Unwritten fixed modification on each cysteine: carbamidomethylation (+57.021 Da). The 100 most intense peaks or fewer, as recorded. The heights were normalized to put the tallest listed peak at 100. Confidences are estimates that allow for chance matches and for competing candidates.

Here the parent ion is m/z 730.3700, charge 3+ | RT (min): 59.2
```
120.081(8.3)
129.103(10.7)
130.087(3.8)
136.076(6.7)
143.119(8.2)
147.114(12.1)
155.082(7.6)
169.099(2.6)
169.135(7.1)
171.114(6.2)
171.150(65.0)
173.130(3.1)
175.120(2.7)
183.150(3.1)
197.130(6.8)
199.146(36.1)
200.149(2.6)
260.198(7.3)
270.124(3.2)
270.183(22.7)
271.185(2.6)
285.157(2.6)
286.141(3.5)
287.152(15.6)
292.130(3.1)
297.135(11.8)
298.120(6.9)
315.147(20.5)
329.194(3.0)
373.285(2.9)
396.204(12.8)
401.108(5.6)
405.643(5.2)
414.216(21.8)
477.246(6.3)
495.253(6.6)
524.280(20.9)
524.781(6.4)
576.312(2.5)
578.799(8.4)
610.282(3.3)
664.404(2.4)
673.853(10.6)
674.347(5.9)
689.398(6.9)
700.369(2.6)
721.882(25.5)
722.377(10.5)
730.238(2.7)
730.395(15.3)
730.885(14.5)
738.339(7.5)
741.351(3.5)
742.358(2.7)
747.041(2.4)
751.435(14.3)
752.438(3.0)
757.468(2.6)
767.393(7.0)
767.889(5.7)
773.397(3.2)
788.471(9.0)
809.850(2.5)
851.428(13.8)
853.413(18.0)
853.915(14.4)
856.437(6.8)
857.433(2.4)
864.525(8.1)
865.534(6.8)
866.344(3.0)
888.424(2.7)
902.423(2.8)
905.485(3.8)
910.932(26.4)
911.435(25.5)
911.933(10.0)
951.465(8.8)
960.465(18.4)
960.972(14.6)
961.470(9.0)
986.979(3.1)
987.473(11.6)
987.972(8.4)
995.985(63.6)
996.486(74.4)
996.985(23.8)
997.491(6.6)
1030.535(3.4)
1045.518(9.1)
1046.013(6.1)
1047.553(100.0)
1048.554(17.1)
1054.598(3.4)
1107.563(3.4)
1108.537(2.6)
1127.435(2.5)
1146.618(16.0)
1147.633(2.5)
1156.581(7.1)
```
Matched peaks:
mz,ion
129.103,y1-H2O
130.087,y1-NH3
136.076,Imm-Y
147.114,y1
171.150,a2
199.146,b2
200.149,b2 isotope
260.198,y2
270.183,b3
271.185,b3 isotope
286.141,int. AVD
373.285,y3
414.216,int. YHL
767.393,y13 2+
767.889,y13 2+ isotope
853.413,y15 2+
853.915,y15 2+ isotope
902.423,y16-NH3 2+
910.932,y16 2+
911.435,y16 2+ isotope
911.933,y16 2+ 2nd isotope
951.465,y17-H2O 2+
960.465,y17 2+
960.972,y17 2+ isotope
961.470,y17 2+ 2nd isotope
986.979,y18-H2O 2+
987.473,y18-NH3 2+
987.972,y18-NH3 2+ isotope
995.985,y18 2+
996.486,y18 2+ isotope
996.985,y18 2+ 2nd isotope
997.491,y18 2+ 3rd isotope
1045.518,y19 2+
1046.013,y19 2+ isotope
Candidates, best first:
#1 VVAVDGDSGQN[+0.9840]SWLSYHLLK, probability 0.65
#2 VVAVDGDSGQ[+0.9840]NSWLSYHLLK, probability 0.30
The doubt is over which residue is modified.
Precursor neutral mass: 2188.088 Da

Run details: This sample is of Homo sapiens origin. Protease: trypsin. The method of fragmentation was HCD.